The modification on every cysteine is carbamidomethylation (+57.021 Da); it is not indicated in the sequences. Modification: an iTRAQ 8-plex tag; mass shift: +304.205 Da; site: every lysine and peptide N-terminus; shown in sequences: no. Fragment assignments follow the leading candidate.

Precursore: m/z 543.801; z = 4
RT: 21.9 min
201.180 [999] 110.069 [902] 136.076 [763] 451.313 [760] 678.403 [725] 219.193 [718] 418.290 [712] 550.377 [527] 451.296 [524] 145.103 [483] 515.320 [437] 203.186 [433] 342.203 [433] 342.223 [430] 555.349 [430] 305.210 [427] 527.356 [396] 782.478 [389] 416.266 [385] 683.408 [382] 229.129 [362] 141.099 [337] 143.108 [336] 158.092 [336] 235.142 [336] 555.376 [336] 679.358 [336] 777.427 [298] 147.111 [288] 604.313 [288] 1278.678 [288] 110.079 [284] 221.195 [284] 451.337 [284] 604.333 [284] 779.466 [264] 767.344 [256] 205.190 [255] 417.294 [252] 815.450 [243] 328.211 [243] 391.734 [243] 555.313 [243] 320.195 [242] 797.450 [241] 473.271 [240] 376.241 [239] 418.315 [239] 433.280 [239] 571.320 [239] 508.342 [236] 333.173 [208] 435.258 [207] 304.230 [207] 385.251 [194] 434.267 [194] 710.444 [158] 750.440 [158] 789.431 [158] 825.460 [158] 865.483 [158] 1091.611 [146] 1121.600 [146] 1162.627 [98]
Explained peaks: 451.31 is y1 +K | 550.38 is y2 +V | 797.45 is y4 +SC | 418.29 is b1 +L | 555.35 is b2 +H | 683.41 is b3 +Q | 342.20 is b3(2+) | 782.48 is b4 +V | 391.73 is b4(2+) | 473.27 is b5(2+) +Y | 604.33 is b7(2+) +FD | 1278.68 is b8 +A | 679.36 is b9-H2O(2+) | 527.36 is a2 | 110.07 is Imm-H | 136.08 is Imm-Y | 305.21 is cleaved tag
Shortlist:
- LHQVYFDAPSCVK, secure, 99%
PTMs: only the fixed ones
Explained intensity: 35%
Cleavages seen: 10 of 12
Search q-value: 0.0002
Source protein: Synaptophysin (Syp, P07825)
Position in protein: 71-83
Taxon: Rattus norvegicus
Measured neutral mass: 2171.175 Da
Residues the ladder does not order: F6-D7, S10-C11

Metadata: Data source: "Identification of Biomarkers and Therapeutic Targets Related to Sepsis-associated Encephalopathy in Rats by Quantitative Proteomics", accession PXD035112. Taxon: Rattus norvegicus. Conditions of this sample: strain: Sprague-Dawley; material: whole brain tissue; time: 24 h after surgery; mixed groups: cecal ligation and puncture sepsis and sham surgery. Cleaved with trypsin. The mass spectrometer used for acquisition was TripleTOF 5600.